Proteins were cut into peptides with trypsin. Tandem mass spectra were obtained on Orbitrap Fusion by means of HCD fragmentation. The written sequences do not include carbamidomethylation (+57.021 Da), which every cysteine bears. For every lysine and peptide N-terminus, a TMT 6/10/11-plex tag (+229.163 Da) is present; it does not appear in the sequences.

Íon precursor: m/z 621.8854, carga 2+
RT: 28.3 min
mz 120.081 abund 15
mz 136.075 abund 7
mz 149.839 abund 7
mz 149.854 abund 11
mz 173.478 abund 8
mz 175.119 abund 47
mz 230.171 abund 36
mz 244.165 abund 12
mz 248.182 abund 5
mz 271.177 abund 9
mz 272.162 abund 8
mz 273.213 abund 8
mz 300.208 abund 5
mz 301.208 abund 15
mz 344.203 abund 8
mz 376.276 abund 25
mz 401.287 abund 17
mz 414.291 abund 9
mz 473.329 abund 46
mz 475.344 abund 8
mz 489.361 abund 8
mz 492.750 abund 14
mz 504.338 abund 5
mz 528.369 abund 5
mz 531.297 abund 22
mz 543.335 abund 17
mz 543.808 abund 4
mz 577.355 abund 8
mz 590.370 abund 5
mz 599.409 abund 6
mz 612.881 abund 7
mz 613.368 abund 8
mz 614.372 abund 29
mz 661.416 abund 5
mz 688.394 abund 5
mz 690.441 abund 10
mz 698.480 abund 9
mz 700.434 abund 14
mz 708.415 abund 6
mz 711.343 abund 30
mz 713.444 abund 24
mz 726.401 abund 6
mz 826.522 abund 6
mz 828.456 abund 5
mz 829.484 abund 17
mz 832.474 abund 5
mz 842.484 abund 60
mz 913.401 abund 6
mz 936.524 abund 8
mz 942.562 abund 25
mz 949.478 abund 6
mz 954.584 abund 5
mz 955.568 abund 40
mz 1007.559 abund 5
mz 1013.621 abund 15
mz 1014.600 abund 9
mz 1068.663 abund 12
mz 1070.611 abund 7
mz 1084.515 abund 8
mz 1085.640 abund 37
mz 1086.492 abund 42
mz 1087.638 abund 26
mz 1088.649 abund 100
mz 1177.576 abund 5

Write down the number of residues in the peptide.
9 amino acid residues.

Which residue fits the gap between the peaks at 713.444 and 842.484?
The gap is 129.040, which matches glutamate (E), residue mass 129.043.

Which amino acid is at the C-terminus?
Arginine, symbol R.

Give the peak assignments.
{"175.12": "y1", "401.29": "y3", "700.43": "y6", "829.48": "y7", "942.56": "y8", "301.21": "b1", "414.29": "b2", "543.34": "b3", "614.37": "b4", "713.44": "b5", "842.48": "b6", "955.57": "b7", "271.18": "y2-NH3", "273.21": "a1", "612.88": "p-H2O 2+", "613.37": "p-NH3 2+", "230.17": "intact tag"}

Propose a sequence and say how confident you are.
ALEAVELIR
Confidence: 0.99